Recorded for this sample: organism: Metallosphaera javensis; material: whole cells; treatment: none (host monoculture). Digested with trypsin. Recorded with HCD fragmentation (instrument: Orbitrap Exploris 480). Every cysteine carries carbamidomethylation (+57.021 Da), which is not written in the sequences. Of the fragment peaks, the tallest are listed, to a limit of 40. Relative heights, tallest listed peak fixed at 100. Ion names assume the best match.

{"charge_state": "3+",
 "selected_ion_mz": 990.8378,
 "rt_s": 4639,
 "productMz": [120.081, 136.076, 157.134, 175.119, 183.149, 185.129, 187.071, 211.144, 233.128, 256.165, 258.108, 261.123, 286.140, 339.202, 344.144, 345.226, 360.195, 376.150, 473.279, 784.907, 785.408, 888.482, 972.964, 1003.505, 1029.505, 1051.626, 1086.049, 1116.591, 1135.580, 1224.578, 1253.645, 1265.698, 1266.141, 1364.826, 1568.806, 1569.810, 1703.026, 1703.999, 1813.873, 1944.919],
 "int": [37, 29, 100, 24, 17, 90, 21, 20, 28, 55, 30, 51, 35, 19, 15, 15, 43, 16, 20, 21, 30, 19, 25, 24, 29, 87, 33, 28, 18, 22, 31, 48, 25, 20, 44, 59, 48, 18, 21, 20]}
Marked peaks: 175.119 = y1, 345.226 = y3, 888.482 = y8, 1003.505 = y9, 1116.591 = y10, 1253.645 = y11, 1568.806 = y14, 784.907 = y14 2+, 185.129 = b2, 256.165 = b3, 157.134 = a2, 258.108 = AAD internal, 360.195 = PYV internal, 376.150 = DPY internal, 473.279 = PYVL internal, 120.081 = imm(F), 136.076 = imm(Y), 785.408 = y14 2+ isotope, 1569.810 = y14 isotope
First choice: ALAADPYVLLMDEPFAHLDELTAEGLR
Assignment confidence: strong
Close rivals: none in contention
PTMs: none
Cleavages seen: 9 of 26
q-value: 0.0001
Neutral mass: 2969.492 Da